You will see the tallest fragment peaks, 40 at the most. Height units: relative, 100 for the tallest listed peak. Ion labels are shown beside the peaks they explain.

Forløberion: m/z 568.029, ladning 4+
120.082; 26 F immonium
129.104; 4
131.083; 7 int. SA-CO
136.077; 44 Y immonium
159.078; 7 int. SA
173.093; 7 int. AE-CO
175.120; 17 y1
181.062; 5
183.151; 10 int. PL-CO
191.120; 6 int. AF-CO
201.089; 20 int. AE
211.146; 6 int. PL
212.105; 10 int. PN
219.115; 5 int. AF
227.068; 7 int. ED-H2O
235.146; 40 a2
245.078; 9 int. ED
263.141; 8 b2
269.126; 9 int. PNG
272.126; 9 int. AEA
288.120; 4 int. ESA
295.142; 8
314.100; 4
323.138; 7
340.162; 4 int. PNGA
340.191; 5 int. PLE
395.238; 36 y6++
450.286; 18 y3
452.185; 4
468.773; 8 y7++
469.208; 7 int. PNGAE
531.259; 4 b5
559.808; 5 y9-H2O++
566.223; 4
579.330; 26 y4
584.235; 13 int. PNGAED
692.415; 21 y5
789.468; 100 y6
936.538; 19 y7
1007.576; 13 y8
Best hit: VYPNGAEDESAEAFPLEFKR
Certainty: 90%
Formula: C102H149N25O34 | Monoisotopic mass: 2268.0699 Da | Matched intensity: 93% | Bond coverage: 9 of 19 | Protein match: Pro-opiomelanocortin (POMC, P01189) | Location: 159-178 | Protein's organism: Homo sapiens | Neutral mass: 2268.087 Da | Stretches of unproven order: V1-Y2, P3-G5, A6-E12, F18-K19

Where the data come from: Sample organism: Homo sapiens. The protein sample was treated with trypsin for digestion. Fragmentation | HCD.